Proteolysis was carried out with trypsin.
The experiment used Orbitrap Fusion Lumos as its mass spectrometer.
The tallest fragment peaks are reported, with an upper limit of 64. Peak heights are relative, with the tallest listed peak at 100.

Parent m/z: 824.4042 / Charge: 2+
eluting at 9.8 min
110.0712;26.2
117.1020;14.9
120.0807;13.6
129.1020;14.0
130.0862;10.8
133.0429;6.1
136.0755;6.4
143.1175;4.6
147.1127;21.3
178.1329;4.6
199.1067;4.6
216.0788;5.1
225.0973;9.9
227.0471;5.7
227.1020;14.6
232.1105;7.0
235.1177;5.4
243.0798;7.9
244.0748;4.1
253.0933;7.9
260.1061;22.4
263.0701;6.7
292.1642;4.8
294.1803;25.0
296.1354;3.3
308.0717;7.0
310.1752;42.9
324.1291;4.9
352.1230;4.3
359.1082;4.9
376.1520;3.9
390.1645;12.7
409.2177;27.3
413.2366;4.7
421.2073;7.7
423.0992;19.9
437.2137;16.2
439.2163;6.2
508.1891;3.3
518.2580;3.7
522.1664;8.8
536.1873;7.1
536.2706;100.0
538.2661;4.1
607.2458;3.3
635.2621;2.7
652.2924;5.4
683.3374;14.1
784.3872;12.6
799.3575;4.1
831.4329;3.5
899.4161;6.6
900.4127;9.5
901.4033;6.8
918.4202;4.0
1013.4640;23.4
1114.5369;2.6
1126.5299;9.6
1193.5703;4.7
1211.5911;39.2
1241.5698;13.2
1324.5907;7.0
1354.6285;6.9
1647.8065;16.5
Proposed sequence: IADHPTLTFNEDFK, firm
Chemical formula: C75H110N18O24
Theoretical neutral mass: 1646.7940 Da
Mass error: -0.1 ppm
Observed mass: 1646.794 Da
Order not fixed by the main ion series: I1-H4, T6-L7, N10-D12
Annotated peaks: 147.1127 y1 +K, 294.1803 y2 +F, 652.2924 y5 +NED, 799.3575 y6 +F, 900.4127 y7 +T, 1114.5369 y9 +TL, 1211.5911 y10 +P, 437.2137 b4, 1354.6285 b12, 129.1020 y1-H2O, 130.0862 y1-NH3, 635.2621 y5-NH3, 831.4329 b8-H2O, 409.2177 a4, 1647.8065 p, 324.1291 internal ADH, 413.2366 internal PTLT, 110.0712 imm. H, 120.0807 imm. F
Probable co-eluting peptide: VC[+57.0215]M[+15.9949]DLNDTFPEYK, charge 2, m/z 824.36; its peaks: 260.1061 b2, 310.1752 y2, 439.2163 y3, 522.1664 b4, 536.2706 y4, 683.3374 y5, 784.3872 y6, 899.4161 y7, 1241.5698 y10